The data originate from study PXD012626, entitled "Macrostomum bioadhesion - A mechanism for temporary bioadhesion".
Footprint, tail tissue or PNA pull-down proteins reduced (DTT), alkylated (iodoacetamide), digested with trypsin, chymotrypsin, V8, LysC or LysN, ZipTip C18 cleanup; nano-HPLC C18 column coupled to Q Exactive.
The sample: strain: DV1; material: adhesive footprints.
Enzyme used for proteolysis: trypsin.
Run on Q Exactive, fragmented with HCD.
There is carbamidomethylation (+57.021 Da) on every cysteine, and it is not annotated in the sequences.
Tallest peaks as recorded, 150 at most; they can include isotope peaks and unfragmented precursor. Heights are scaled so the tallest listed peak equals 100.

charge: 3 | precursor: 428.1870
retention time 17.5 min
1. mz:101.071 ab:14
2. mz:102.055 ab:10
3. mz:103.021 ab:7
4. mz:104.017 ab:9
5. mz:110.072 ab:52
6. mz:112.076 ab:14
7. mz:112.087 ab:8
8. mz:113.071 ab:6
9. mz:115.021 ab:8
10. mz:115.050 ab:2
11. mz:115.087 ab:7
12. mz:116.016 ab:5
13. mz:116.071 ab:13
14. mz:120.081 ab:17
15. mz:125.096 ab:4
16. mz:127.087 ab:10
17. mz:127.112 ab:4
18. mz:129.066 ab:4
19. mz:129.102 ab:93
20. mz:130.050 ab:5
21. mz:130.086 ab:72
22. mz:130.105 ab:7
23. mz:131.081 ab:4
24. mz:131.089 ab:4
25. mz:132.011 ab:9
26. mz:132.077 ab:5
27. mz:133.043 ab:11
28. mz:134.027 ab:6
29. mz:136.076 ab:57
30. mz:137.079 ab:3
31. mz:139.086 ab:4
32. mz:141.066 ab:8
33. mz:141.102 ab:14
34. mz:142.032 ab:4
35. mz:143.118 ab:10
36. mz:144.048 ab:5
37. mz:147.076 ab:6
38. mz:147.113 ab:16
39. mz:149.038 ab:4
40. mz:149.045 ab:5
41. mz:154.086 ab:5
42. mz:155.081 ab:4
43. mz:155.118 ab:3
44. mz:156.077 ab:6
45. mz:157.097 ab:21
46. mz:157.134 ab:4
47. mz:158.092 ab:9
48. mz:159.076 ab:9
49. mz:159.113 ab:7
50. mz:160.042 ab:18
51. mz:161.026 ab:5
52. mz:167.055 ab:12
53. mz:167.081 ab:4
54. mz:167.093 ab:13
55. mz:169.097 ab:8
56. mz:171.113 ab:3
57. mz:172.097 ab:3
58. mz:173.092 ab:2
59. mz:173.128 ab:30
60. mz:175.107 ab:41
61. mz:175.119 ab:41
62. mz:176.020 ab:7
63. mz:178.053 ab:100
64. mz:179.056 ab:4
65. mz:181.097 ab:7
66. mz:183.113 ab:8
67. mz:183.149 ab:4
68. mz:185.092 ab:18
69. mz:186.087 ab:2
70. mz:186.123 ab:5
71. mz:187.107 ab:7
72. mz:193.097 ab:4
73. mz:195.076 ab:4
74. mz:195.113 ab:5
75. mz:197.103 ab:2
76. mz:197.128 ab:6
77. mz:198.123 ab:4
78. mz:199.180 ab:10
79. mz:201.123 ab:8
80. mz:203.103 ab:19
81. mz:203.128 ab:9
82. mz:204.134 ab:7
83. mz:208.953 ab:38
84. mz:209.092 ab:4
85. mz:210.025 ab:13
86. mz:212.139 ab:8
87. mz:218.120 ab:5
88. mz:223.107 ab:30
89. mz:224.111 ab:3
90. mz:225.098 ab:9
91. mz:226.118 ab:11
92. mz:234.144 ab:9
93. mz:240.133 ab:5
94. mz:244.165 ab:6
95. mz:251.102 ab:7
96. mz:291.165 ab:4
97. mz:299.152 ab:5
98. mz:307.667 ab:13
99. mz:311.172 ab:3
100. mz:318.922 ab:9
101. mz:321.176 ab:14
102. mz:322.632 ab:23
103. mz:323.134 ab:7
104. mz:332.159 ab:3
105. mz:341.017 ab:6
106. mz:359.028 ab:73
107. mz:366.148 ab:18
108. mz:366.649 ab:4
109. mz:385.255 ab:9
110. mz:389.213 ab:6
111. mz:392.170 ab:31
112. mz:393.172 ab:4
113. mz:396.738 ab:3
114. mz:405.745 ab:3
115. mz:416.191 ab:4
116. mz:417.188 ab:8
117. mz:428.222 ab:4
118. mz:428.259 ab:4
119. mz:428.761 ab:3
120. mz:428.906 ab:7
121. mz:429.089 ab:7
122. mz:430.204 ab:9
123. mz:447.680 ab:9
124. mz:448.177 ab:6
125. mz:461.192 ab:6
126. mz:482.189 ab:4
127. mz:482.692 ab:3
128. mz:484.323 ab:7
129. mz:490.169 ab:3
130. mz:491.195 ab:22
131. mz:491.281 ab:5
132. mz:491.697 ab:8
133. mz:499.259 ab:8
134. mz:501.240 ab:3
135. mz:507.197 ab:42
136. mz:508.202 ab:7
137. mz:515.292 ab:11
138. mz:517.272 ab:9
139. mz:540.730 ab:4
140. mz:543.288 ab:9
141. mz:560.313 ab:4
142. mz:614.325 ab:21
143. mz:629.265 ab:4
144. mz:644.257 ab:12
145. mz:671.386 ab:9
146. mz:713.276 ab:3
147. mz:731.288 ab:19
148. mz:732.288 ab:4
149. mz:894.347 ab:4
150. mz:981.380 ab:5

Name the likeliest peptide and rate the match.
TTVSYSHN[+0.9840]GCR
Conf.: confident, 99%
Also possible: none close

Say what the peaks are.
* 175.119 = y1
* 392.170 = y3
* 507.197 = y4
* 644.257 = y5
* 322.632 = y5++
* 731.288 = y6
* 366.148 = y6++
* 894.347 = y7
* 447.680 = y7++
* 981.380 = y8
* 491.195 = y8++
* 540.730 = y9++
* 203.103 = b2
* 158.092 = y1-NH3
* 490.169 = y4-NH3
* 713.276 = y6-H2O
* 482.189 = y8-H2O++
* 185.092 = b2-H2O
* 175.107 = a2
* 110.072 = immonium H
* 112.087 = immonium R-NH3
* 133.043 = immonium C(cam)
* 136.076 = immonium Y
* 137.079 = immonium Y M+1
* 323.134 = y5++ M+1
* 366.649 = y6++ M+1
* 393.172 = y3 M+1
* 448.177 = y7++ M+1
* 482.692 = y8-H2O++ M+1
* 491.697 = y8++ M+1
* 508.202 = y4 M+1
* 732.288 = y6 M+1

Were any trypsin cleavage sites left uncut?
None.

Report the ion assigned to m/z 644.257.
That peak, m/z 644.257, is y5: the last 5 residues (HNGCR), charge 1+.